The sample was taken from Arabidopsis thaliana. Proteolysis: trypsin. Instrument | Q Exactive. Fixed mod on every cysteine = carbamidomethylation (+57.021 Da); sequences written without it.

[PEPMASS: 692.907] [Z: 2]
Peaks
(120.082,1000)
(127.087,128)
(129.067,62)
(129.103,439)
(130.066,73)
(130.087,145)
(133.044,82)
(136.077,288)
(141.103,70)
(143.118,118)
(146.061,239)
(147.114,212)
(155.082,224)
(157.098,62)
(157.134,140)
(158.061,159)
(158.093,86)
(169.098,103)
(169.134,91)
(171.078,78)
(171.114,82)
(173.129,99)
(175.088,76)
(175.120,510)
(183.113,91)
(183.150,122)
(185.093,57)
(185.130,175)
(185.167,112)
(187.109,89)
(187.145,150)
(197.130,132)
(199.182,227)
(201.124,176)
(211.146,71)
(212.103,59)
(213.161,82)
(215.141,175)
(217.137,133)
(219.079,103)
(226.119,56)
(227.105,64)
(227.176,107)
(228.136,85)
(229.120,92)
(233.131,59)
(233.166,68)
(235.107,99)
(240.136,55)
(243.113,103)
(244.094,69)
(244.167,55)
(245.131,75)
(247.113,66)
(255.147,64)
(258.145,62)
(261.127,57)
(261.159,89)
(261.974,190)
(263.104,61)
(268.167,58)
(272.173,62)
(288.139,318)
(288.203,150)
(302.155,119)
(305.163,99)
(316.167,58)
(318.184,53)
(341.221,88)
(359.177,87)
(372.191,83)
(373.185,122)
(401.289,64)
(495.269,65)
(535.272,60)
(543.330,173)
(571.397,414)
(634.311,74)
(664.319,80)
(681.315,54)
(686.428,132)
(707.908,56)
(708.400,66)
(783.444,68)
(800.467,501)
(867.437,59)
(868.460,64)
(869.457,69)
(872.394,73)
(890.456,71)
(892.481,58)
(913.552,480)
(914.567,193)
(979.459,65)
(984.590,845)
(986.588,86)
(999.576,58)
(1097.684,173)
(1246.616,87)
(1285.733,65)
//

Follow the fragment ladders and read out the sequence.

The 2+ precursor at m/z 692.907 corresponds to a neutral mass of 1383.799 Da.

Start at 19.018 (water plus a proton) and follow the y series from the C-terminus:
y1 175.120: +156.102 = R
y2 288.203: +113.083 = L/I
y3 401.289: +113.086 = L/I
y5 571.397: +170.108 = possibly A + V, or G + L/I (order not shown)
y6 686.428: +115.031 = D
y7 800.467: +114.039 = N
y8 913.552: +113.085 = L/I
y9 984.590: +71.038 = A
y10 1097.684: +113.094 = L/I
y12 1285.733: +188.049 = possibly G + M (order not shown)
From the last y ion to the intact peptide (MH+): 99.07 = V

b fragments, read from the N-terminus, starting with one proton (1.007):
b? 157.098: +156.091 = possibly R, or G + V (order not shown)
b? 288.139: +131.041 = M

The complement of y 1285.733 lies 57.02 from b 157.098: G

Partial sequence: VGMLALND{170.108}LLR. Each L may be isoleucine.

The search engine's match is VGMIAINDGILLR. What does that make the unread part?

170.108: GI, 170.106 by calculation
The peptide's calculated mass is 1383.791 Da.

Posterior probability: 0.99
Peak assignments: y9+ 984.590, y1+ 175.120, y7+ 800.467, y8+ 913.552, a2+ 129.103, y5+ 571.397, b3+ 288.139, y10+ 1097.684, y2+ 288.203, y6+ 686.428, internal-GMI 302.155, y1-NH3+ 158.093, y7-NH3+ 783.444, y12+ 1285.733, y3+ 401.289, b2+ 157.098